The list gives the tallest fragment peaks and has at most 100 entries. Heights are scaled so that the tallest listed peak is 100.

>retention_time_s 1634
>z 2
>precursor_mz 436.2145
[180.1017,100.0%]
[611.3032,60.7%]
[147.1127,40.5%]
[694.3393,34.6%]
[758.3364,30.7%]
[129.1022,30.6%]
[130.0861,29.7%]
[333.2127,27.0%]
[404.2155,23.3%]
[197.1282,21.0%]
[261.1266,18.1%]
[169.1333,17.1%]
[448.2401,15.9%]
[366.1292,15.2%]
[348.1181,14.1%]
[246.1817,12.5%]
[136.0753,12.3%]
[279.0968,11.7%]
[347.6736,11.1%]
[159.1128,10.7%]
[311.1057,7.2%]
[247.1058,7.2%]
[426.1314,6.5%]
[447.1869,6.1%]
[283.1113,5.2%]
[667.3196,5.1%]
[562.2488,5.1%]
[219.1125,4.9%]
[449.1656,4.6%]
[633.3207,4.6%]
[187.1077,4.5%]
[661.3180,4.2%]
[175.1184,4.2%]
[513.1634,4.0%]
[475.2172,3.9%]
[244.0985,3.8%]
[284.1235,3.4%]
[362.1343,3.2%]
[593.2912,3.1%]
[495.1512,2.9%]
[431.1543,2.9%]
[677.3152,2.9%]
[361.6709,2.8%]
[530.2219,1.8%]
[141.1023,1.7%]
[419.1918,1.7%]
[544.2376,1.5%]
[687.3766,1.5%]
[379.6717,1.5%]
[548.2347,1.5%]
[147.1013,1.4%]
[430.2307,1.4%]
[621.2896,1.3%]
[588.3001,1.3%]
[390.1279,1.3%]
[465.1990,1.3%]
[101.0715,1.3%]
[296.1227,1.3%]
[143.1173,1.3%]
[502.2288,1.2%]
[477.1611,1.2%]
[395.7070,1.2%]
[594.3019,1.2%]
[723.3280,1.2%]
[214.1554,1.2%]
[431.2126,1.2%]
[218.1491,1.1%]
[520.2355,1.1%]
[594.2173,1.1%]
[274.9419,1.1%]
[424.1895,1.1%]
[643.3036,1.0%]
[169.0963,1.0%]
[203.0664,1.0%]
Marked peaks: 147.1127 y1 | 246.1817 y2 | 333.2127 y3 | 448.2401 y4 | 611.3032 y5 | 758.3364 y6 | 379.6717 y6^2 | 261.1266 b2 | 424.1895 b3 | 129.1022 y1-18 | 130.0861 y1-17 | 430.2307 y4-18 | 431.2126 y4-17 | 593.2912 y5-18 | 694.3393 y6-64 | 347.6736 y6-64^2 | 197.1282 b2-64 | 475.2172 b4-64 | 562.2488 b5-64 | 661.3180 b6-64 | 404.2155 p-64^2 | 348.1181 int. YDS-18 | 366.1292 int. YDS | 426.1314 int. M[Oxidation]YD | 465.1990 int. YDSV | 513.1634 int. M[Oxidation]YDS | 136.0753 immonium Y
Plausible peptides:
1. LM[Oxidation]YDSVK	99%
Modified residues: oxidation on M2; Formula: C38H62N8O13S; Calculated mass: 870.4157 Da; Explained intensity: 63%; Backbone bonds with an ion: 6 of 6; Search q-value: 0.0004; Source protein: Uncharacterized protein (D9Q98_005240, A0A9D4YWX8); Residues: 89-95; Organism: Chlorella vulgaris; Observed mass: 870.414 Da; Order not shown by the fragments: none

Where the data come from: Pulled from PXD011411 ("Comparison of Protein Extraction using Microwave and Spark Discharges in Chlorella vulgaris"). Sample: Chlorella vulgaris. Recorded for this sample: material: whole cells; treatment: spark discharge; extract: pellet; time: directly processed. Digestion enzyme: trypsin. Fragmentation by HCD; spectra measured on Q Exactive.